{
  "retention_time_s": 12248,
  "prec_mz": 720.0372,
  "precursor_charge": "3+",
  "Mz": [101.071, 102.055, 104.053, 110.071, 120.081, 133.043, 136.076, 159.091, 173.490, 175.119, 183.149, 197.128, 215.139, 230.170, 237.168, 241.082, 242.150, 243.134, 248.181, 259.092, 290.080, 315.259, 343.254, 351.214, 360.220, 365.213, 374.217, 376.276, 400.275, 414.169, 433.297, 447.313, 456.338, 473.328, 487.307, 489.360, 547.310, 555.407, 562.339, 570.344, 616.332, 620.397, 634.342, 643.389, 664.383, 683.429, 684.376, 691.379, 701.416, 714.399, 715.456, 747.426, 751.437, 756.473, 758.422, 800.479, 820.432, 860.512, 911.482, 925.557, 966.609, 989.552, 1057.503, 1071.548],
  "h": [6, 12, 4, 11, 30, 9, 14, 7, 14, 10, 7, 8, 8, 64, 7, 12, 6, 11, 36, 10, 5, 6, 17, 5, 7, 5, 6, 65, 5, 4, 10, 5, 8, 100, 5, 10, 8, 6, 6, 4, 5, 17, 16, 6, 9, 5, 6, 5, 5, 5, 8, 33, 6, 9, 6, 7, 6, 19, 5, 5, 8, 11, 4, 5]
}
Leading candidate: (tmt)-GIM(ox)SILEEEC(cam)MFPK(tmt) (0.98)
PTMs: a TMT 6/10/11-plex tag on the N-terminus, oxidation on M3, carbamidomethylation on C10 and a TMT 6/10/11-plex tag on K14
Elemental formula: C89[13C]8H158N18[15N]2O28S3
Backbone bonds with an ion: 10 of 13
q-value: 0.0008
Measured neutral mass: 2157.090 Da
Residues whose order the peaks leave open: G1-I2, E8-C10
Ion assignments: 102.055 E immonium; 104.053 M immonium; 120.081 F immonium; 133.043 C(cam) immonium; 215.139 int. LE-CO; 230.170 cleaved tag; 237.168 y(2)(2+); 241.082 int. EE-H2O; 243.134 int. LE; 259.092 int. EE; 290.080 int. EC(cam); 376.276 y(1); 400.275 b(2); 473.328 y(2); 547.310 b(3); 570.344 b(4)-CH4SO; 616.332 b(4)-H2O; 620.397 y(3); 634.342 b(4); 683.429 b(5)-CH4SO; 747.426 b(5); 751.437 y(4); 860.512 b(6); 925.557 b(7)-CH4SO; 989.552 b(7)

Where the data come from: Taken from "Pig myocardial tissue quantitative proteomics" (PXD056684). This one is from Sus scrofa domesticus. Proteins were proteolysed with trypsin. How were the spectra acquired? On Orbitrap Fusion, using HCD.